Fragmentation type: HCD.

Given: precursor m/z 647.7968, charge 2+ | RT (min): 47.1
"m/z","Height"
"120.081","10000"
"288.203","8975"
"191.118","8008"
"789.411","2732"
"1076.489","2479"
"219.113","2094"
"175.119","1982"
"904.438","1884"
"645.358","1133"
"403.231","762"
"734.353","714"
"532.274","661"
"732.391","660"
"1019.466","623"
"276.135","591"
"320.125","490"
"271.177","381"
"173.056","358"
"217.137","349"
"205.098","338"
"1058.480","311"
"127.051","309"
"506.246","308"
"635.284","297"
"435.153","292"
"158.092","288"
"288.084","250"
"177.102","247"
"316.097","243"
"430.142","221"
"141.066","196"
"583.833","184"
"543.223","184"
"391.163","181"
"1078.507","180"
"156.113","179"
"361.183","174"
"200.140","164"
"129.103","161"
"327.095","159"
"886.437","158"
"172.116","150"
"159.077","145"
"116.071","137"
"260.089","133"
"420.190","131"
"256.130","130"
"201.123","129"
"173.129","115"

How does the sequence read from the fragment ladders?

The precursor at m/z 647.7968, charge 2+, has a neutral mass of 1293.579 Da.

y ions, from the C-terminus, starting at water plus a proton (19.018):
y1 175.119: +156.101 = R
y2 288.203: +113.084 = L/I
y3 403.231: +115.028 = D
y4 532.274: +129.043 = E
y5 645.358: +113.084 = L/I
y6 732.391: +87.033 = S
y7 789.411: +57.020 = G
y8 904.438: +115.027 = D
y9 1019.466: +115.028 = D
y10 1076.489: +57.023 = G
Delta mass, final y ion to intact peptide (MH+): 218.10 = a gap, perhaps A + F

b series from the N-terminal end, starting value H+ (1.007):
b2 219.113: +218.106 = a gap, perhaps A + F
b3 276.135: +57.022 = G
b4 391.163: +115.028 = D

Sequence with mass gaps: <218.106>GDDGSLEDLR. Any L could be I.

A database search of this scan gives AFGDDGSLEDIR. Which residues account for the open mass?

218.106 Da is AF, whose residues add up to 218.106.
The peptide's calculated mass is 1293.584 Da.

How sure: strong
Identified fragments: 175.12 is y1 | 288.20 is y2 | 403.23 is y3 | 532.27 is y4 | 645.36 is y5 | 732.39 is y6 | 789.41 is y7 | 904.44 is y8 | 1019.47 is y9 | 1076.49 is y10 | 219.11 is b2 | 276.14 is b3 | 391.16 is b4 | 158.09 is y1-NH3 | 271.18 is y2-NH3 | 1058.48 is y10-H2O | 191.12 is a2 | 173.06 is int. GD | 173.13 is int. SL-CO | 177.10 is int. FG-CO | 201.12 is int. SL | 205.10 is int. FG | 260.09 is int. DGS | 288.08 is int. GDD | 320.13 is int. FGD | 435.15 is int. FGDD | 120.08 is F immonium